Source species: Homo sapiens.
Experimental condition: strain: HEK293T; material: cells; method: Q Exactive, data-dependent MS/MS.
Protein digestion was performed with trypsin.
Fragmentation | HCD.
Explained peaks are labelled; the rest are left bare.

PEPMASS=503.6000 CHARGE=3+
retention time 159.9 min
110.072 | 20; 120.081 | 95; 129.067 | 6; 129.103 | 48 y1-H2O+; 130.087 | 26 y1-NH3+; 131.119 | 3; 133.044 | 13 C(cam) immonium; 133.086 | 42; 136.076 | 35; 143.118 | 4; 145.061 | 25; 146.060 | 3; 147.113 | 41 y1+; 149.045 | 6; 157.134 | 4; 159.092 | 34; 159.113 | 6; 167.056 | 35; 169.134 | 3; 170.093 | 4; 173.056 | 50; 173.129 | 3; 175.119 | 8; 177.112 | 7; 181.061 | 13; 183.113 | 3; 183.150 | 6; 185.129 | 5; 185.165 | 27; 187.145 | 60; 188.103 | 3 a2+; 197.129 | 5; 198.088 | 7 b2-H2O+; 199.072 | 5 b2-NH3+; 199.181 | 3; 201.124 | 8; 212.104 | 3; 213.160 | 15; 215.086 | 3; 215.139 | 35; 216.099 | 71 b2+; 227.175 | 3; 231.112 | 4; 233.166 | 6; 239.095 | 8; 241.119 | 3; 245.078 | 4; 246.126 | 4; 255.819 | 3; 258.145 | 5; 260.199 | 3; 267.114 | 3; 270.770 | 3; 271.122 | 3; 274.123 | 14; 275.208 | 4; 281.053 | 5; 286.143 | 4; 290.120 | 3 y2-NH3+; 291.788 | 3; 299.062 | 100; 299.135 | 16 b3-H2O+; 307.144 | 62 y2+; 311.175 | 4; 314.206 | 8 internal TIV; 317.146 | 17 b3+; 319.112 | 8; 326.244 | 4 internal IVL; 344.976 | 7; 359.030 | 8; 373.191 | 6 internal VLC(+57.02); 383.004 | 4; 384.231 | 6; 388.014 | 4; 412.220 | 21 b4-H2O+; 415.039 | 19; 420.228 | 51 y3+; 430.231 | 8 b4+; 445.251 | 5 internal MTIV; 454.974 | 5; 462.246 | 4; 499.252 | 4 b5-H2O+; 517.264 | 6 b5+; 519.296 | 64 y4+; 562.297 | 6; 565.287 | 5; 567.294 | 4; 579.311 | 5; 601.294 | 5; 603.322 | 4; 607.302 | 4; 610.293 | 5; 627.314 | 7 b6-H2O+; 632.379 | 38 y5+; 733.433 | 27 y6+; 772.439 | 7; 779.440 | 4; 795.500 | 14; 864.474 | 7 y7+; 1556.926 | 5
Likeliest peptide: SQTLSQMTIVLC(+57.02)K, confident, 99%
Modified residues: carbamidomethylation on C12; Molecular formula: C63H113N17O21S2; Calculated monoisotopic mass: 1507.7738 Da; Mass error: +2.9 ppm; Explained intensity: 39%; Backbone bonds with an ion: 11 of 12; Species: Homo sapiens; Stretches of unproven order: S1-Q2